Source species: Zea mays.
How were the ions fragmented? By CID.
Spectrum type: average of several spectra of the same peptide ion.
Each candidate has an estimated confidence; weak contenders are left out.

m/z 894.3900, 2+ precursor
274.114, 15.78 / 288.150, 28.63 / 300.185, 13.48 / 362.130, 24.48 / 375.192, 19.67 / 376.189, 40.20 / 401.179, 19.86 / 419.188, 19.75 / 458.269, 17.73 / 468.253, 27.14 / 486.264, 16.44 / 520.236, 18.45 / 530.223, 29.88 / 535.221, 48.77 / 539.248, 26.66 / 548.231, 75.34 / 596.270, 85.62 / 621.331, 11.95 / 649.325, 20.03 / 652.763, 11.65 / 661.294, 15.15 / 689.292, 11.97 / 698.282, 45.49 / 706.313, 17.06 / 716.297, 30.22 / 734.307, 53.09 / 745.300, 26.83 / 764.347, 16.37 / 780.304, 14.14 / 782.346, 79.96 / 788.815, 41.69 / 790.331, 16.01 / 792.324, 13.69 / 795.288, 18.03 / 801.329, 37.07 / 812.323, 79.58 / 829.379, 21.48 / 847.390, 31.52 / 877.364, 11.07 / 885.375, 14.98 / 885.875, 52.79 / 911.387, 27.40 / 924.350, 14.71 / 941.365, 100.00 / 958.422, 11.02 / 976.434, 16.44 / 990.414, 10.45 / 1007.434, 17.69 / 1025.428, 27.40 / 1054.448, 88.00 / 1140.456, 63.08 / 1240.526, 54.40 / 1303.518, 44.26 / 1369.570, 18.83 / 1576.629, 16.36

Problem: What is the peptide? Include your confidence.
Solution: {"SVTMEWLENYC(+57.02)NNK": 0.99}

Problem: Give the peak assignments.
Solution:
288.150,b3
362.130,int. TME
375.192,y3
401.179,b4-H2O
419.188,b4
520.236,a5
530.223,b5-H2O
535.221,y4
548.231,b5
698.282,y5
706.313,a6
716.297,b6-H2O
734.307,b6
792.324,y12-H2O++
801.329,y12++
812.323,y6
829.379,b7-H2O
847.390,b7
885.375,precursor-H2O++
941.365,y7
958.422,b8-H2O
976.434,b8
1054.448,y8
1240.526,y9
1369.570,y10

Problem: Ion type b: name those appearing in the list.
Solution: b3, b4, b5, b6, b7 and b8.